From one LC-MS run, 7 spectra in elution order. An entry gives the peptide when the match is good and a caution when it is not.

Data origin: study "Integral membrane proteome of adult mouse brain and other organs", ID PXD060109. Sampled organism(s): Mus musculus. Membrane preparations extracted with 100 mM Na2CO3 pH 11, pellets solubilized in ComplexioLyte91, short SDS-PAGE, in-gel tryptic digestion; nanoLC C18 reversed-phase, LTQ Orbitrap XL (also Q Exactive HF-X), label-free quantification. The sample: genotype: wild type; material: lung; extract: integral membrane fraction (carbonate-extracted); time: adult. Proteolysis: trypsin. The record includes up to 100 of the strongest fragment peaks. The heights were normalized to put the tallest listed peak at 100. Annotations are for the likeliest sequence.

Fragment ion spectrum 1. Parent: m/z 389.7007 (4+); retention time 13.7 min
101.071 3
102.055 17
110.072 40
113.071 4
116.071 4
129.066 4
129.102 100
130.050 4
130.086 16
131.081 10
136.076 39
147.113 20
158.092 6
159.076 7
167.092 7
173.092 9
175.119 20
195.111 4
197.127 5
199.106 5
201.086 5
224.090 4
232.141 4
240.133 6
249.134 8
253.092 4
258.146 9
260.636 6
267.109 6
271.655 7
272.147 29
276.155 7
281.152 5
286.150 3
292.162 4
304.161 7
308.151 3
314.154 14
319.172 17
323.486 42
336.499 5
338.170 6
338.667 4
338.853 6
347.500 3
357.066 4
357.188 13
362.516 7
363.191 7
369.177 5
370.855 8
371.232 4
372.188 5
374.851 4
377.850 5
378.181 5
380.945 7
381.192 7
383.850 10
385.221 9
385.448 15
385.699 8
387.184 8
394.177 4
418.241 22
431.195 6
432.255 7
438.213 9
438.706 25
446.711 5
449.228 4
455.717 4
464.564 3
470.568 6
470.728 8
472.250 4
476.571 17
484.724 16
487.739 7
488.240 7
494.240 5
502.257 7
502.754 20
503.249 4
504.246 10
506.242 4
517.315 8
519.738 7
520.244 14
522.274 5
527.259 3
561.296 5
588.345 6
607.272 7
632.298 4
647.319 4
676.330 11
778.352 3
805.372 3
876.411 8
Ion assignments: {"y(1)": 175.12, "y(2)": 232.14, "y(3)": 319.17, "y(4)": 418.24, "y(5)": 517.32, "y(6)": 588.35, "y(8)^2": 449.23, "b(3)": 385.22, "b(4)": 522.27, "b(7)^2": 484.72, "b(7)^3": 323.49, "b(8)^2": 520.24, "y(1)-NH3": 158.09, "p-NH3^4": 385.45, "immonium E": 102.06, "immonium H": 110.07, "p-NH3^4 iso1": 385.70}
Proposed peptide: RVEHHDH(+57.02)AVVSGR
Match confidence: toss-up
Runners-up: RVEHH(+57.02)DHAVVSGR (long shot); RVEHHD(+57.02)HAVVSGR (long shot)

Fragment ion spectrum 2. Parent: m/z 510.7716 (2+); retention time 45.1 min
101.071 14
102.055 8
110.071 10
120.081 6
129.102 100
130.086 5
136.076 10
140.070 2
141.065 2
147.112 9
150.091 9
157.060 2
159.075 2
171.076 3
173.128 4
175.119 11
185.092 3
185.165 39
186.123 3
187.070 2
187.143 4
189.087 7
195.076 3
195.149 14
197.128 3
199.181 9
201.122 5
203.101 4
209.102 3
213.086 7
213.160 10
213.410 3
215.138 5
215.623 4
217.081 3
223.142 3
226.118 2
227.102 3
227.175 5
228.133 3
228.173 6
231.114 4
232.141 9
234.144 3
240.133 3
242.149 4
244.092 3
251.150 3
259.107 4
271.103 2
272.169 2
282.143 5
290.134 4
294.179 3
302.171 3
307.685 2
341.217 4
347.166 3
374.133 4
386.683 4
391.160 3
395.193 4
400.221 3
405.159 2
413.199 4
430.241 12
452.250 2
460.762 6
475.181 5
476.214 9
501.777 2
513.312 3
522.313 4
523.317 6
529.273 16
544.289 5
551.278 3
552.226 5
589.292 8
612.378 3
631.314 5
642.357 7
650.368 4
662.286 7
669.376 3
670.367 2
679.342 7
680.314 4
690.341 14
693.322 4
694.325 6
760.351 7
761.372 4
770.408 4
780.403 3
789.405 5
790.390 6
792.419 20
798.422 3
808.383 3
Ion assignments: none made
Proposed peptide: no reliable match

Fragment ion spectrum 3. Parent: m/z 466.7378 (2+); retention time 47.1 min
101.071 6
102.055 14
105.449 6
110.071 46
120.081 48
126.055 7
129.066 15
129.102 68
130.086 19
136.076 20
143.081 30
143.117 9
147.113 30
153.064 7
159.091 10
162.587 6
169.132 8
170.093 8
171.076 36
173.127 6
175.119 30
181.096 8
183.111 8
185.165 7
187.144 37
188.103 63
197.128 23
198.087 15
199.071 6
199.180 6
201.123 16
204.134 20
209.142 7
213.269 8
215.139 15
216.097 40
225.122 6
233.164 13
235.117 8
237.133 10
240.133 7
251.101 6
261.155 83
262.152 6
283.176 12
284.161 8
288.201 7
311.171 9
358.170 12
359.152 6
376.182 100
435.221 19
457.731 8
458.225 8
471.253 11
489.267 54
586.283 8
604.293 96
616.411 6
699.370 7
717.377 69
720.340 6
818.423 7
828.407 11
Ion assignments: {"y(1)": 147.11, "y(2)": 261.16, "y(3)": 376.18, "y(4)": 489.27, "y(5)": 604.29, "y(6)": 717.38, "b(2)": 216.10, "y(1)-H2O": 129.10, "y(1)-NH3": 130.09, "y(3)-H2O": 358.17, "y(3)-NH3": 359.15, "y(4)-H2O": 471.25, "y(5)-H2O": 586.28, "y(6)-H2O": 699.37, "y(7)-NH3": 828.41, "b(2)-H2O": 198.09, "b(2)-NH3": 199.07, "b(3)-H2O": 311.17, "a(2)": 188.10, "p-H2O^2": 457.73, "p-NH3^2": 458.23, "immonium Q": 101.07}
Proposed peptide: SQLDIN(+0.98)NK
Match confidence: very likely
Runners-up: -
Precursor mass error: -0.0 ppm
Backbone bonds with an ion: 6 of 7
Protein's organism: Mus musculus

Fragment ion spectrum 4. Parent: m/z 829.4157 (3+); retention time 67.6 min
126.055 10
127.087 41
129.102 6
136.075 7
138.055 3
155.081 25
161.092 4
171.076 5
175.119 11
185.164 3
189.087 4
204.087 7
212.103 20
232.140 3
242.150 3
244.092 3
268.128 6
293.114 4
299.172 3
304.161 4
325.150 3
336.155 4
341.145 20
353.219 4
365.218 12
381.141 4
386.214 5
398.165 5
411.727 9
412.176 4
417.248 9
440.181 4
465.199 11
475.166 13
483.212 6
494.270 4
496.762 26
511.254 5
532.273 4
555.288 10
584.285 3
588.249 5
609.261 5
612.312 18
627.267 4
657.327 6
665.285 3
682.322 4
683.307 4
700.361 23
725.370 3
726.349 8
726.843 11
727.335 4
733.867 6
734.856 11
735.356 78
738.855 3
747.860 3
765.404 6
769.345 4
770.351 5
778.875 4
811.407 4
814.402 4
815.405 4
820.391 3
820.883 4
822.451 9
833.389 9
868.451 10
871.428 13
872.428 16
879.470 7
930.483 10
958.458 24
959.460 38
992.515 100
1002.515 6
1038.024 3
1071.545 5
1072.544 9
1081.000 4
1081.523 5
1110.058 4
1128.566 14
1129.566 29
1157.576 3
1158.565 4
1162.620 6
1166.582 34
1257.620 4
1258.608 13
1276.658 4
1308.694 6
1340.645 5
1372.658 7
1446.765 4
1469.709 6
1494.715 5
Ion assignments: {"y(1)": 175.12, "y(5)": 555.29, "y(6)": 612.31, "y(8)": 822.45, "y(8)^2": 411.73, "y(9)": 879.47, "y(10)": 992.52, "y(10)^2": 496.76, "y(12)": 1162.62, "y(13)": 1276.66, "y(15)": 1446.77, "y(19)^2": 930.48, "y(21)^2": 1002.52, "y(22)^2": 1038.02, "y(24)^2": 1110.06, "y(25)^2": 1166.58, "b(2)": 155.08, "b(3)": 268.13, "b(4)": 325.15, "b(5)": 412.18, "b(6)": 483.21, "b(8)": 627.27, "b(17)": 1494.72, "b(17)^2": 747.86, "y(2)-NH3^2": 136.08, "y(23)-H2O^2": 1072.54, "y(25)-H2O^2": 1157.58, "b(8)-H2O": 609.26, "b(16)-H2O^2": 682.32, "b(17)-H2O^2": 738.86, "b(20)-H2O^2": 872.43, "a(2)": 127.09, "internal P(+15.99)G": 171.08, "internal P(+15.99)GK": 299.17, "internal PIGP": 365.22}
Proposed peptide: GPP(+15.99)GSAGSP(+15.99)GKDGLNGLP(+15.99)GPIGPP(+15.99)GP(+15.99)R
Match confidence: long shot
Runners-up: GPP(+15.99)GSAGSP(+15.99)GKDGLNGLP(+15.99)GPIGP(+15.99)P(+15.99)GPR (long shot)

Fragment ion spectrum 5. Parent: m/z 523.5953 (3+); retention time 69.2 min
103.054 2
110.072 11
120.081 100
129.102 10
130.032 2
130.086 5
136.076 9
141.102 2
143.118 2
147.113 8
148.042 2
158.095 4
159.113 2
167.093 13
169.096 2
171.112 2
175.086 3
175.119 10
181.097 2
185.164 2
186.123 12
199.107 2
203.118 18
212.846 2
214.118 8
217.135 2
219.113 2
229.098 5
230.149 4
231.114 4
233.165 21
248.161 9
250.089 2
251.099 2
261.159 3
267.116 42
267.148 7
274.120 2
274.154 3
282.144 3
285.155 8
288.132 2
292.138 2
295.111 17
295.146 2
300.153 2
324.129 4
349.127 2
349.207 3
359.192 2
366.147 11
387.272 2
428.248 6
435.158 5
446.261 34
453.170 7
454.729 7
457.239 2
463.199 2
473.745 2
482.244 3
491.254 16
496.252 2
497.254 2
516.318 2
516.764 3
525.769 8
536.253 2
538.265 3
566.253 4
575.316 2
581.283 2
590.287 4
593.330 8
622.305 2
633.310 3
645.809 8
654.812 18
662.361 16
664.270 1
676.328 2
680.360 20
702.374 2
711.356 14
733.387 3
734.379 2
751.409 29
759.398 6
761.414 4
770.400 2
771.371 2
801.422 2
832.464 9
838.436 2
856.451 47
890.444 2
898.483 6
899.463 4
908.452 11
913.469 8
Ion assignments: {"y(1)": 175.12, "y(3)": 387.27, "y(4)": 516.32, "y(6)": 702.37, "y(7)": 759.40, "y(8)": 856.45, "y(9)^2": 525.77, "y(10)^2": 590.29, "y(11)^2": 654.81, "y(12)^2": 711.36, "b(2)": 261.16, "y(8)-H2O": 838.44, "y(9)-H2O^2": 516.76, "y(10)-H2O^2": 581.28, "y(11)-H2O^2": 645.81, "a(2)": 233.17, "internal EEH(+57.02)": 453.17, "internal LEEH(+57.02)": 566.25, "immonium H": 110.07, "immonium F": 120.08}
Proposed peptide: FLEEH(+57.02)PGGEEVLR
Match confidence: likely
Runners-up: -

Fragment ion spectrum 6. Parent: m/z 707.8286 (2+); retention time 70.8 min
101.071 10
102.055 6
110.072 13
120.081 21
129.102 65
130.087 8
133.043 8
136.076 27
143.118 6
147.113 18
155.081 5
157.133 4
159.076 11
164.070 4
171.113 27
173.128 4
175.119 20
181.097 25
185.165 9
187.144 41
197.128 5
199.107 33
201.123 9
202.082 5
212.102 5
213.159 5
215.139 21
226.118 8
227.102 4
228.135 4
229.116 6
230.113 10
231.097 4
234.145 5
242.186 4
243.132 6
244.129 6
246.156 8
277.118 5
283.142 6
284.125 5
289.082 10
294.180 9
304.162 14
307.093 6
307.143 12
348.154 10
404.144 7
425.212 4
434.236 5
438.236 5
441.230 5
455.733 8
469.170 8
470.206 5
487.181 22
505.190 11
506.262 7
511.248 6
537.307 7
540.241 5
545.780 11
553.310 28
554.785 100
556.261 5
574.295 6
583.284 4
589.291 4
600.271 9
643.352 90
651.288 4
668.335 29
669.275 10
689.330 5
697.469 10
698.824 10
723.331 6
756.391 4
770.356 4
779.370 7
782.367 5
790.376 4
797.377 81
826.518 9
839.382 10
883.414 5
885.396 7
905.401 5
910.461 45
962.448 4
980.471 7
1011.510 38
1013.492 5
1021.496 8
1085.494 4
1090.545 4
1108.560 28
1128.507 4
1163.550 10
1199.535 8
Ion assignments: {"y(1)": 147.11, "y(4)": 553.31, "y(5)": 668.34, "y(6)": 797.38, "y(7)": 910.46, "y(7)^2": 455.73, "y(8)": 1011.51, "y(8)^2": 506.26, "y(9)": 1108.56, "y(9)^2": 554.79, "b(2)": 307.09, "b(3)": 404.14, "b(4)": 505.19, "y(1)-H2O": 129.10, "y(1)-NH3": 130.09, "y(6)-H2O": 779.37, "y(9)-H2O": 1090.55, "y(9)-H2O^2": 545.78, "b(2)-H2O": 289.08, "b(4)-H2O": 487.18, "b(5)-H2O": 600.27, "a(1)": 164.07, "p-H2O^2": 698.82, "internal PTIE": 441.23, "internal PTIED": 556.26, "immonium E": 102.06, "immonium Y": 136.08}
Proposed peptide: (+27.99)-YDPTIEDSYRK
Match confidence: very likely
Runners-up: -
Precursor mass error: +1.0 ppm
Backbone bonds with an ion: 7 of 10

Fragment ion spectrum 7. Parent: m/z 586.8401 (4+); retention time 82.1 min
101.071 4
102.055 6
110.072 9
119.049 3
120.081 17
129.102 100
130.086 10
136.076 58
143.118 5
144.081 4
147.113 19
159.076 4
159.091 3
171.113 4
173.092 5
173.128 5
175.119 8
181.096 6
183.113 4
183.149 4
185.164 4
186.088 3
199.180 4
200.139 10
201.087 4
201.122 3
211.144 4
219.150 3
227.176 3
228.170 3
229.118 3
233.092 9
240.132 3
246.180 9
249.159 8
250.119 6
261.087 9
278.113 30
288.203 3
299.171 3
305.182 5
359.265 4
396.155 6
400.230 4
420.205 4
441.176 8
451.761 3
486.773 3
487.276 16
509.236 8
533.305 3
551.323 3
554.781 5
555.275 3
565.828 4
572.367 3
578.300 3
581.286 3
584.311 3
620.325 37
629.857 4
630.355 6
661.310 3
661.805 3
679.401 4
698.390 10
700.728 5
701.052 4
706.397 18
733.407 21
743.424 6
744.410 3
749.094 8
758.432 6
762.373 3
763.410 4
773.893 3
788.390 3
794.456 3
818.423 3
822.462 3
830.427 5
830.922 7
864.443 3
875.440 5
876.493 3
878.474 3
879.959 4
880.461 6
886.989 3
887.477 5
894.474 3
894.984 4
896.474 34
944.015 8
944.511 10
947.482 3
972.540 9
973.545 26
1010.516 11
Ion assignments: {"y(1)": 147.11, "y(2)": 246.18, "y(3)": 359.27, "y(5)": 572.37, "y(7)": 758.43, "y(13)^2": 733.41, "y(18)^3": 706.40, "y(19)^3": 749.09, "b(2)": 228.17, "b(11)^2": 679.40, "b(12)^2": 743.42, "b(14)^2": 822.46, "b(15)^2": 886.99, "b(16)^2": 944.02, "y(1)-H2O": 129.10, "y(1)-NH3": 130.09, "b(2)-NH3": 211.14, "b(15)-NH3^2": 878.47, "immonium Q": 101.07, "immonium E": 102.06, "immonium H": 110.07, "b(16)^2 iso1": 944.51}
Proposed peptide: VKLE(+57.02)RPVIHIDQTGENVIVK
Match confidence: long shot
Runners-up: VKLERPVIH(+57.02)IDQTGENVIVK (long shot); VK(+57.02)LERPVIHIDQTGENVIVK (long shot); VKLERPVIHID(+57.02)QTGENVIVK (long shot)